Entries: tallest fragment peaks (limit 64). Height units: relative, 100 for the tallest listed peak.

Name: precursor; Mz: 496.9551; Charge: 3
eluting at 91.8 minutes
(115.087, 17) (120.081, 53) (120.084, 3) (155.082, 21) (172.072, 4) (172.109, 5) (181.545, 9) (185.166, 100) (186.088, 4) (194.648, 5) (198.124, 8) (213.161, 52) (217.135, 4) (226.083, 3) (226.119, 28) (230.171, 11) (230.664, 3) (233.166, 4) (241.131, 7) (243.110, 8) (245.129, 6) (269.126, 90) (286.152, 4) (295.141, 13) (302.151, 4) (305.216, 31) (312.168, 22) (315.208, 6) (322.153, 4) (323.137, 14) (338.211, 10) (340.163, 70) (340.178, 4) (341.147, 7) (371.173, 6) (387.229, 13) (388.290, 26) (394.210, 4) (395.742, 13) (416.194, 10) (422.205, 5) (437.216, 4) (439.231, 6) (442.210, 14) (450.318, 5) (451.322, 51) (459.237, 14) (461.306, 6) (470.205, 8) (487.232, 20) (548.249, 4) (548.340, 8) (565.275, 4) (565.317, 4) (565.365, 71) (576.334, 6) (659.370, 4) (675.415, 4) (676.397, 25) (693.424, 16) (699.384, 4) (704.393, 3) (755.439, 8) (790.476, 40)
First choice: VLFPGNAPQNK(tmtpro) (0.99)
Mass error: +0.9 ppm
Matched intensity: 72%
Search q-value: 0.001
Species: Mus musculus
Interpreted peaks: {"immonium F": 120.081, "internal-PG": 155.082, "internal-GN": 172.072, "a2+": 185.166, "internal-NA": 186.088, "internal-PQ-CO": 198.124, "b2+": 213.161, "internal-FP-CO": 217.135, "internal-PQ": 226.119, "internal-QN": 243.110, "internal-FP": 245.129, "internal-PGN": 269.126, "internal-FPG": 302.151, "cleaved tag": 305.216, "internal-PQN": 340.163, "y4-NH3++": 387.229, "y4++": 395.742, "internal-FPGN": 416.194, "internal-PGNAP": 437.216, "y1+": 451.322, "y2-NH3+": 548.340, "internal-PGNAPQ": 565.275, "y8++": 565.317, "y2+": 565.365, "y3-H2O+": 675.415, "y3-NH3+": 676.397, "y3+": 693.424, "b7+": 699.384, "y4+": 790.476}

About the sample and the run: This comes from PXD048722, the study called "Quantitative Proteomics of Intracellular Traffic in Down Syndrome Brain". Species: Mus musculus. Conditions of this sample: strain: Ts65Dn x B6C3F1 offspring; material: cerebral cortex synaptic fraction; extract: Triton-insoluble synaptic fraction. Protein digestion was performed with trypsin. The mass spectrometer was Orbitrap Fusion.